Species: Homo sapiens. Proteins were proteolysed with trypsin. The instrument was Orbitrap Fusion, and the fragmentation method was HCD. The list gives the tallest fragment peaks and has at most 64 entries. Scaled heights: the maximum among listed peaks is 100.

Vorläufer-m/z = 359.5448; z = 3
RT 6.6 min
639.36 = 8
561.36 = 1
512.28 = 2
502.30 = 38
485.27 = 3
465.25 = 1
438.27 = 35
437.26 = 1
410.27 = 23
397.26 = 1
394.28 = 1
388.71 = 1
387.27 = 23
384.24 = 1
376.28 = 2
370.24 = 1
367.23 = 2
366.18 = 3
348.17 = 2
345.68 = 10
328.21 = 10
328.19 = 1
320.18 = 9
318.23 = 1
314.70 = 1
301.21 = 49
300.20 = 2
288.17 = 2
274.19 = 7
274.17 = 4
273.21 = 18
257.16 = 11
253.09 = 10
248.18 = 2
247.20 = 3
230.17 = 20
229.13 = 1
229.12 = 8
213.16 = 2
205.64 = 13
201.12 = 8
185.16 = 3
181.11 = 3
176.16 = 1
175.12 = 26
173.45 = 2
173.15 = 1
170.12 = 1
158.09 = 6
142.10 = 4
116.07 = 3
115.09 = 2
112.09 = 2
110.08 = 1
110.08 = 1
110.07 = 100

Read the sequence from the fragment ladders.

The precursor m/z of 359.5448 at charge 3+ translates to a neutral mass of 1075.613 Da.

In the y series, reading runs from the C-terminus and begins at water plus a proton (19.018):
y1 175.12: +156.10 = R
y2 274.19: +99.07 = V
y3 387.27: +113.08 = L/I
y4 502.30: +115.03 = D
y5 639.36: +137.06 = H
Step from the final y ion to the whole peptide (MH+): 437.26 = a gap (could be A + H, after taking off the terminal +229.16, in either order)

b series read N-terminus first; origin at a proton (1.007):
b1 301.21: +300.20 = A with the terminal +229.16
b2 438.27: +137.06 = H

So the match is (tmt)-AHHDIVR, and its mass works out to 1075.609 Da. The masses do not tell L from I, so that choice is not read from the ladders.

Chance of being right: 99%
Peak identities:
mz,ion
110.07,immonium H
112.09,immonium R-NH3
158.09,y_1-NH3
175.12,y_1
185.16,IV-CO internal
201.12,DI-CO internal
213.16,IV internal
229.12,DI internal
230.17,intact tag
253.09,HD internal
257.16,y_2-NH3
273.21,a_1
274.19,y_2
288.17,b_3++
301.21,b_1
320.18,y_5++
328.19,DIV internal
345.68,b_4++
366.18,HDI internal
370.24,y_3-NH3
387.27,y_3
388.71,y_6++
410.27,a_2
438.27,b_2
465.25,HDIV internal
485.27,y_4-NH3
502.30,y_4
639.36,y_5